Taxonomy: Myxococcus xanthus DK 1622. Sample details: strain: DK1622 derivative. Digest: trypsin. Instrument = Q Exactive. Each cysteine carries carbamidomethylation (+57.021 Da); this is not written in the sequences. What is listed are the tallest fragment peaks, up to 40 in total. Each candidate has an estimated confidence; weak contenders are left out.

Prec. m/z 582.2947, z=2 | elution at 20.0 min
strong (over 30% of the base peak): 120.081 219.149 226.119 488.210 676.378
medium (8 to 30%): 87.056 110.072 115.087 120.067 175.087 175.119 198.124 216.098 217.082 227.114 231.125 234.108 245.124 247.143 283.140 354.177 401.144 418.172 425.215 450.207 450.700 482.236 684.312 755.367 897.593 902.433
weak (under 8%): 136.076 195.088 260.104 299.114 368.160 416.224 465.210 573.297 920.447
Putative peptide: SREDPLGFSR, 99%
Mods: none
Formula: C49H78N16O17
Calculated monoisotopic mass: 1162.5731 Da
Precursor mass error: +1.5 ppm
Explained intensity: 40%
Bond coverage: 5 of 9
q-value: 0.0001
From protein: Signal peptide peptidase SppA, 36K type (sppA, Q1D9H3)
Position in protein: 551-560
Neutral mass: 1162.575 Da
Stretches of unproven order: S1-R2, E3-D4, P5-G7
Interpreted peaks: 175.12 y_1+; 676.38 y_6+; 920.45 y_8+; 488.21 b_4+; 755.37 b_7+; 902.43 b_8+; 245.12 y_2-NH3+; 227.11 b_2-NH3+; 120.08 imm(F)